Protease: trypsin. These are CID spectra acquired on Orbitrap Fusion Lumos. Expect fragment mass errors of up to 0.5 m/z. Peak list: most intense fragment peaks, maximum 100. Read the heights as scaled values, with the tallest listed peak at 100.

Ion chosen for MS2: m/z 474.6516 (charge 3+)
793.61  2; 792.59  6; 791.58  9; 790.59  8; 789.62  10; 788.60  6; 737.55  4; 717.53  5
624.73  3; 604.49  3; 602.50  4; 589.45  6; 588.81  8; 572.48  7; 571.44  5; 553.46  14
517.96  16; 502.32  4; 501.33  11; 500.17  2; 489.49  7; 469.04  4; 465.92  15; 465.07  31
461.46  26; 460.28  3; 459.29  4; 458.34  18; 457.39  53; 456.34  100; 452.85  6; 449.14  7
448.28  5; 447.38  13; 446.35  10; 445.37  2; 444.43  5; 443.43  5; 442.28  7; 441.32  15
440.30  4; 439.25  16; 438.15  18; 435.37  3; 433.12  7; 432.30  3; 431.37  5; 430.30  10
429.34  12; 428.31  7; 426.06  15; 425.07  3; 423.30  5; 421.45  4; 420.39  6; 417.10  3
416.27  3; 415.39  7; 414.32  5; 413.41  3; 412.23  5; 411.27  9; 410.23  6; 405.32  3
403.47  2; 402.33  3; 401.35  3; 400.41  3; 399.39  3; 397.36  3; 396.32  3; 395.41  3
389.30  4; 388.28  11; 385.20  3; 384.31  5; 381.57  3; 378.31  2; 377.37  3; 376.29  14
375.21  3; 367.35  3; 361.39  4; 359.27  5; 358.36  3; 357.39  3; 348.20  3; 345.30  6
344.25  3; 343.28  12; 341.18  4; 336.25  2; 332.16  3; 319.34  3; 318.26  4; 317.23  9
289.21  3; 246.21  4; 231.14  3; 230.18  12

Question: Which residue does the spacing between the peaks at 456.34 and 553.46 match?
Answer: Spacing 97.12 -> proline (P), residue mass 97.05.

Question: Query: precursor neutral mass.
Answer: Taking the proton mass 1.00728 off the m/z and then multiplying by 3 gives 1420.933 Da.

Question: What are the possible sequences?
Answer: [TMT6plex]-ILPLAIALAAAR
Certainty: 0.99

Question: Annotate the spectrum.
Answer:
y2 246.21
y3 317.23
y4 388.28
y5 501.33
b2 456.34
b3 553.46
b5 737.55
b6^2 426.06
b7^2 461.46
b8^2 517.96
b10^2 588.81
b1 or y7^2 343.28
y4 M+1 389.30
y5 M+1 502.32

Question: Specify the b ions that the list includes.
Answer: b2, b3, b5, b6, b7, b8 and b10.

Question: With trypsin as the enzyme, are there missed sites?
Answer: Zero missed sites.